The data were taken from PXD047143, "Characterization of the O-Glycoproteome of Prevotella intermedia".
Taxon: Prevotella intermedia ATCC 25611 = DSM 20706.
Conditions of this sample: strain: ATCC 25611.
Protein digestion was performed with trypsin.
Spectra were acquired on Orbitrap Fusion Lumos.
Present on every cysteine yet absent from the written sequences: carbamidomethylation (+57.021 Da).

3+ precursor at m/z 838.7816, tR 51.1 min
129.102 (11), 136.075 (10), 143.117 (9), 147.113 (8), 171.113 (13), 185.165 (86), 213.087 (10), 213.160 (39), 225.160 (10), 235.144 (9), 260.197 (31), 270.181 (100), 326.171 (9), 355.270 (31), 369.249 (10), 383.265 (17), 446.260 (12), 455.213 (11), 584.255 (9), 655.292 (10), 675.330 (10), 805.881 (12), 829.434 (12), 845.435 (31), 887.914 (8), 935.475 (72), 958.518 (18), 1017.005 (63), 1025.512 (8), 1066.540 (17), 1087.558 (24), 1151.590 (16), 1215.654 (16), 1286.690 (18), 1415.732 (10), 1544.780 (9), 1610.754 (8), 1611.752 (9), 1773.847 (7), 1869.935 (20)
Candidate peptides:
  LVGLVYPDLEEAKELGLNDADIK | 99%
Formula: C113H184N26O38 | Precursor error: -1.4 ppm | Matched intensity: 91% | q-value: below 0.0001 | Neutral mass: 2513.323 Da | Order not fixed by the main ion series: L1-V2, P7-D8, G16-L17, N18-D19, A20-D21
What each peak is: {"y_1-18": 129.102, "imm. Y": 136.075, "internal GL-28": 143.117, "y_1": 147.113, "internal GL": 171.113, "a_2": 185.165, "internal PD": 213.087, "b_2": 213.160, "y_2": 260.197, "b_3": 270.181, "internal PDL": 326.171, "a_4": 355.270, "internal VGLV": 369.249, "b_4": 383.265, "y_4": 446.260, "internal PDLE": 455.213, "internal PDLEE": 584.255, "internal PDLEEA": 655.292, "y_6": 675.330, "y_15^2": 829.434, "y_8": 845.435, "y_17^2": 935.475, "y_9": 958.518, "y_18^2": 1017.005, "y_19^2": 1066.540, "y_10": 1087.558, "y_21^2": 1151.590, "y_11": 1215.654, "y_12": 1286.690, "y_13": 1415.732, "y_14": 1544.780, "y_17": 1869.935}